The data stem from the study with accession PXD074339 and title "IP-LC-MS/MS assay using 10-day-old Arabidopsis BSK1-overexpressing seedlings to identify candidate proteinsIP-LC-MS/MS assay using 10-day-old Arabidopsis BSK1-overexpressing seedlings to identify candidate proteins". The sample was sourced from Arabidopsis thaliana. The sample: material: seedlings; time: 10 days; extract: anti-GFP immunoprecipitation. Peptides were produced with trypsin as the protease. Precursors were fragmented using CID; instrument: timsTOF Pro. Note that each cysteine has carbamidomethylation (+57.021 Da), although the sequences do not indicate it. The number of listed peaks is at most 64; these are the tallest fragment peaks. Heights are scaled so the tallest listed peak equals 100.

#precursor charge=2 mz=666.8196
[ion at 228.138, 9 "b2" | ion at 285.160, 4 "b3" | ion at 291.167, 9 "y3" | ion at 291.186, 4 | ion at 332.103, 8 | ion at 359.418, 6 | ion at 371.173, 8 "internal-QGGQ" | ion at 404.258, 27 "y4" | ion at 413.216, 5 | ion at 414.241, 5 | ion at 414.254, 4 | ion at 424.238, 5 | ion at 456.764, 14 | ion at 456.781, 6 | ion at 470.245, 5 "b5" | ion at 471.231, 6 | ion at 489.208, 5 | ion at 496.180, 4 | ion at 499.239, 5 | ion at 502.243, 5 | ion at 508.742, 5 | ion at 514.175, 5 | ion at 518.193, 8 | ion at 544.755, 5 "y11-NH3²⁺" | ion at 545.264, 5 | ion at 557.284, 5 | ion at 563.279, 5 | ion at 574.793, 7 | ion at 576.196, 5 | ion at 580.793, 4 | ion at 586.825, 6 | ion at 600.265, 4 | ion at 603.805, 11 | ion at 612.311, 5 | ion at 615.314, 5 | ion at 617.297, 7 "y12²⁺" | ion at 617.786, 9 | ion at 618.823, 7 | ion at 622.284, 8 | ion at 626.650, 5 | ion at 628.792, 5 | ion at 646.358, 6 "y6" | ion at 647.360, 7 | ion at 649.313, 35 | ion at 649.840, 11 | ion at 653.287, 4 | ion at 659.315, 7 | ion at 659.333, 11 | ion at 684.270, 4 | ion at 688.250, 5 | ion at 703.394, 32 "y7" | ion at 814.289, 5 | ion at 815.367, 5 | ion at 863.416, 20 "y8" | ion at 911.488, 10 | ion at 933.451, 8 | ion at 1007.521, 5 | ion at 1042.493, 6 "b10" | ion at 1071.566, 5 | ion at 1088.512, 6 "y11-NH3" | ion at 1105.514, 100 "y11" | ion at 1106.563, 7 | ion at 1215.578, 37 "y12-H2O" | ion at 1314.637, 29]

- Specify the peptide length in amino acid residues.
  Peptide length = 13 residues.

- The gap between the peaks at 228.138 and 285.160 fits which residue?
  Difference 57.022, in line with glycine (G) (residue mass 57.021).

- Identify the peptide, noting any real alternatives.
  1. VQGGQCGNQIGSK: 0.99

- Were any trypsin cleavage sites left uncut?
  No.